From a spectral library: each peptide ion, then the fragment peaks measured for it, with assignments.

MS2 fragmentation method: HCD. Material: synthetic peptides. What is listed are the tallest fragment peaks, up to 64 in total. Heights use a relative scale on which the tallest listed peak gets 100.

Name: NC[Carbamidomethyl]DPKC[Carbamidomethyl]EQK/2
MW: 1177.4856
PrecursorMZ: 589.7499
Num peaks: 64
129.102 11 y1-H2O
130.086 4 y1-NH3
132.077 12
147.113 13 y1
184.071 6
226.155 4 internal-PK
230.059 2
247.086 5 a2
257.160 6 y2-H2O
258.054 5 b2-NH3
258.144 9 y2-NH3
275.080 37 b2
275.171 13 y2
276.061 5
282.071 4
299.099 4
356.055 2
373.081 4 b3-NH3
386.197 3
390.108 34 b3
395.199 21 y6++
404.213 3 y3
429.711 2
452.719 4
461.184 2
483.213 2
492.215 2
509.733 2
515.224 5 internal-PKC[Carbamidomethyl]E
516.700 2 b8++
523.718 3 y8-H2O++
524.217 4 y8-NH3++
532.728 33 y8++
535.731 4
537.722 5
544.246 5
551.716 2
558.263 2
563.722 2
564.244 12 y4
567.270 8
572.229 8
572.724 11
580.747 4 precursor-H2O++
580.809 2
581.236 100 precursor-NH3++
643.286 6 internal-PKC[Carbamidomethyl]EQ
661.295 3
692.336 3 y5
721.371 2
758.305 2
771.378 4 y6-H2O
772.371 5 y6-NH3
775.275 3
789.392 91 y6
886.414 3 y7-H2O
887.389 2 y7-NH3
904.439 27
905.413 6
1015.366 2 b8-NH3
1032.385 8 b8
1033.374 4
1050.396 2
1064.445 2 y8
Confidence: secure, 99%